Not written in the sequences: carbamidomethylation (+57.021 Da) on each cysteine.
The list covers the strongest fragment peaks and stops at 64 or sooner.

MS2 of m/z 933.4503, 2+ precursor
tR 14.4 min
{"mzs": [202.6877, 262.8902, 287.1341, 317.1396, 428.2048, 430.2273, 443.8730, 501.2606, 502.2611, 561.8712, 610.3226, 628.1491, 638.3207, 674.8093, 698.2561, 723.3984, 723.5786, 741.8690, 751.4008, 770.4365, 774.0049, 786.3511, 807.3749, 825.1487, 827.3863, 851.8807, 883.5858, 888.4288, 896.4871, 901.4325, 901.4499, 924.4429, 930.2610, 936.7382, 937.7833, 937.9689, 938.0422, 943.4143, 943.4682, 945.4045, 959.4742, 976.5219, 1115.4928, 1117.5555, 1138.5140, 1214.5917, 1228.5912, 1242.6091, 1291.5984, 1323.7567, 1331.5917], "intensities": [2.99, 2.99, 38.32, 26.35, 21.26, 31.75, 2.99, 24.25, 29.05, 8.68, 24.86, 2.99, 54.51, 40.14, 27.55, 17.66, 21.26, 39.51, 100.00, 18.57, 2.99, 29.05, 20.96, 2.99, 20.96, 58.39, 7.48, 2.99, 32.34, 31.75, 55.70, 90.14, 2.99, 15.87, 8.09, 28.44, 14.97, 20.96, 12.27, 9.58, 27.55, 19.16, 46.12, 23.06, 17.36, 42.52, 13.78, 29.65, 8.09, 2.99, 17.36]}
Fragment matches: 943.4143 y8 | 1115.4928 y10 | 1228.5912 y11 | 430.2273 b4 | 501.2606 b5 | 638.3207 b6 | 751.4008 b7 | 1242.6091 b12 | 674.8093 y12-NH3^2+ | 851.8807 b16-NH3^2+ | 610.3226 a6 | 901.4499 p-CH4SO^2+ | 924.4429 p-H2O^2+ | 287.1341 int(SQA)
Shortlist: {"TISQAHITASMTM[+15.9949]TTQK": "likely", "TISQAHITASM[+15.9949]TMTTQK": "unlikely"}
Neutral mass: 1864.886 Da

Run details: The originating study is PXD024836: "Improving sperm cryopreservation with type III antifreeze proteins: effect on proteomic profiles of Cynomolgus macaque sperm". Experimental condition: organism: Macaca fascicularis; material: sperm. The protein sample was treated with trypsin for digestion. Instrument = timsTOF Pro.